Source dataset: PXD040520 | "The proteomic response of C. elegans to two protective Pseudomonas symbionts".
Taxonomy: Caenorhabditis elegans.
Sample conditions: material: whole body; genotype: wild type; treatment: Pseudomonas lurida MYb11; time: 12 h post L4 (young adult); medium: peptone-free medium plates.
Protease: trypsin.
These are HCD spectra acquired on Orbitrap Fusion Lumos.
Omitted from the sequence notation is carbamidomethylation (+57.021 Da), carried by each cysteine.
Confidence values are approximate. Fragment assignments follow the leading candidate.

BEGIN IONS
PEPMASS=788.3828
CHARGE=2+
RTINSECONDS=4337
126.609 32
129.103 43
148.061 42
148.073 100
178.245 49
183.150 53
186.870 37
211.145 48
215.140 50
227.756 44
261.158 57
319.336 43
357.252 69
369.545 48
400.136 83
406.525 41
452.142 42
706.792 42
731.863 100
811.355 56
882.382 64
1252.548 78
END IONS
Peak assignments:
- 1252.548: y10
- 882.382: y7
- 261.158: y2
- 811.355: y6
- 183.150: a2
- 211.145: b2
- 129.103: y1-H2O
Best match: IPINQQACQFDNK
Match probability: 90%
Formula: C67H106N20O22S; Intensity explained: 33%; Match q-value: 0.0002; Source protein: Protein wntless homolog (mig-14, Q7YWX7); Position in protein: 202-214; Organism: Caenorhabditis elegans; Measured neutral mass: 1574.751 Da